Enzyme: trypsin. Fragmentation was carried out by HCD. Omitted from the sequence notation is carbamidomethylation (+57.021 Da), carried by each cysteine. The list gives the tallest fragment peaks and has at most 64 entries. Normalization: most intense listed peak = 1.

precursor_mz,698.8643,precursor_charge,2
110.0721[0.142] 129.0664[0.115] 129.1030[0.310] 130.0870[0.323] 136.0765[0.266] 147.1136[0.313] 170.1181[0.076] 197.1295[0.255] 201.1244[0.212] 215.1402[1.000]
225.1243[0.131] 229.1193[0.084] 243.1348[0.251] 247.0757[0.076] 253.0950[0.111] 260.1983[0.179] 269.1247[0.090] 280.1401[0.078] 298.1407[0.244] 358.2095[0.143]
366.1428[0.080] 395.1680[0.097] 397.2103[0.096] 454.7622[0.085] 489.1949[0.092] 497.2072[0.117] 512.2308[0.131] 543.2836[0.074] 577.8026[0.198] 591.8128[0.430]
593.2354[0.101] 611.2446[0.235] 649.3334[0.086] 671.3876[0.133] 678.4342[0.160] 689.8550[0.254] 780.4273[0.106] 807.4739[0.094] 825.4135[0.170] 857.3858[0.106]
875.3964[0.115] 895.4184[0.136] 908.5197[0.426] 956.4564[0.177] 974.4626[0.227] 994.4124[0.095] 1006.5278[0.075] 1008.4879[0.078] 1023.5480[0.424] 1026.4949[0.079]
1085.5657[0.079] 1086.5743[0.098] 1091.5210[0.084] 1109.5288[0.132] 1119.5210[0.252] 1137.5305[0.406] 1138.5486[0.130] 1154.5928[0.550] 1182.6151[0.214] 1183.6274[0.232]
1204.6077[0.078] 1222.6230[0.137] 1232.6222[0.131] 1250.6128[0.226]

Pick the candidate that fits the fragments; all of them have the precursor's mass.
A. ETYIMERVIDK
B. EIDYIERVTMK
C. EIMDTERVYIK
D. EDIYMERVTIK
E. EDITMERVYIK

(C)

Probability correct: 0.99
Assigned peaks:
y1-H2O: 129.1030
y1-NH3: 130.0870
Y immonium: 136.0765
y1: 147.1136
a2: 215.1402
b2-H2O: 225.1243
b2: 243.1348
internal MD: 247.0757
y2: 260.1983
y7++: 454.7622
y9++: 577.8026
y5: 678.4342
p-H2O++: 689.8550
y6: 807.4739
b7-H2O: 857.3858
b7: 875.3964
y7: 908.5197
b8-H2O: 956.4564
b8: 974.4626
y8-NH3: 1006.5278
y8: 1023.5480
a9: 1109.5288
b9-H2O: 1119.5210
b9: 1137.5305
y9: 1154.5928
a10: 1222.6230
b10: 1250.6128